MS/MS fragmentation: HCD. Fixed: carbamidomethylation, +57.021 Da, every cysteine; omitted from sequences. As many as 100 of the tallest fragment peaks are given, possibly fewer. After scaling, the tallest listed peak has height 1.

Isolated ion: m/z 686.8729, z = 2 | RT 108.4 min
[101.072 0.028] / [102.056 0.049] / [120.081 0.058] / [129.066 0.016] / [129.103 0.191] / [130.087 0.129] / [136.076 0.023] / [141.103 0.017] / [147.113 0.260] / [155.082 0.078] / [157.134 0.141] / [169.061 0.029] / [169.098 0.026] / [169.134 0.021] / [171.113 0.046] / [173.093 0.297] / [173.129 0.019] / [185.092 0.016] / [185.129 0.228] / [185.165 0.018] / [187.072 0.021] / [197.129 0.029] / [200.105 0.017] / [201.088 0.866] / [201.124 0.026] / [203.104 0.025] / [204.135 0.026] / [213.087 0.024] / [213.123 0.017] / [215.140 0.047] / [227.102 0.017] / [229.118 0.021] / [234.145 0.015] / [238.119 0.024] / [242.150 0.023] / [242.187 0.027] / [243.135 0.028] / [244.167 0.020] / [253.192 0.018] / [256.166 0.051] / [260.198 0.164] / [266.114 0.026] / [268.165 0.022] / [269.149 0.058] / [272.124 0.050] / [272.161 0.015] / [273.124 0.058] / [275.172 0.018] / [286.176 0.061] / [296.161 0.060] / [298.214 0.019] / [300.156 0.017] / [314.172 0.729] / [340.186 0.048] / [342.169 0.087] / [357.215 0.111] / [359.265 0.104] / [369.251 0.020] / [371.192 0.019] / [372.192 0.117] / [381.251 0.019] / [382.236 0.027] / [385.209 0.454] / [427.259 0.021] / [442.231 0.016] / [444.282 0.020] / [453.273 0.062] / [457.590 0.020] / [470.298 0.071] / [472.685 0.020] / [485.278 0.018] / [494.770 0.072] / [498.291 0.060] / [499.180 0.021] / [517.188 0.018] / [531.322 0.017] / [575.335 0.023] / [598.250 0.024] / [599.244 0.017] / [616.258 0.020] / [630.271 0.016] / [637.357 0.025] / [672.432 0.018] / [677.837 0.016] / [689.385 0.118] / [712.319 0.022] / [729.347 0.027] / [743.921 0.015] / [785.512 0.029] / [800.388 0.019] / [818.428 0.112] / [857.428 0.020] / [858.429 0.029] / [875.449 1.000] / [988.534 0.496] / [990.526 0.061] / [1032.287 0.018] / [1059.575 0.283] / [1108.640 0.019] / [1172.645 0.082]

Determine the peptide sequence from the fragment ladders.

Precursor neutral mass is 1371.731 Da (m/z 686.8729, charge state 2+).

In the y series, reading runs from the C-terminus and begins at water plus a proton (19.018):
y1 147.113: +128.095 = K
y2 260.198: +113.085 = L/I
y3 359.265: +99.067 = V
y 689.385: +330.120 = unidentified residues
y 818.428: +129.043 = E
y 875.449: +57.021 = G
y 988.534: +113.085 = L/I
y 1059.575: +71.041 = A
y 1172.645: +113.070 = L/I
Taking the last y ion from MH+ leaves 200.09 = a mass that would fit A + E

Reading from the N-terminal end, the b series starts at a proton (1.007):
b2 201.088: +200.081 = a mass that would fit A + E
b3 314.172: +113.084 = L/I
b4 385.209: +71.037 = A
b5 498.291: +113.082 = L/I

Reading, N- to C-terminus: <200.081>LALGE<330.120>VLK (unresolved stretches are given as masses). L = Leu or Ile.

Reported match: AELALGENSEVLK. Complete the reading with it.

200.081 = AE (calculated 200.080)
330.120 = NSE (calculated 330.118)
The peptide's calculated mass is 1371.725 Da.

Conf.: very high, 99%
Fragment annotation:
875.449  y8
201.088  b2
314.172  b3
988.534  y9
385.209  b4
173.093  a2
1059.575  y10
147.113  y1
185.129  internal-LA
129.103  y1-H2O
260.198  y2
157.134  internal-LA-CO
130.087  y1-NH3
689.385  y6
818.428  y7
357.215  a4
359.265  y3
1172.645  y11
494.770  y9++
470.298  y4-H2O
286.176  a3
296.161  b3-H2O
498.291  b5
102.056  imm E
215.140  internal-EL-CO
171.113  internal-LG
858.429  y8-NH3
169.061  internal-GE-H2O
243.135  internal-EL
242.187  y2-H2O
201.124  internal-EV-CO
242.150  internal-ALG
187.072  internal-GE
427.259  internal-ELAL
229.118  internal-EV
298.214  internal-LAL
371.192  internal-ALGE
300.156  internal-LGE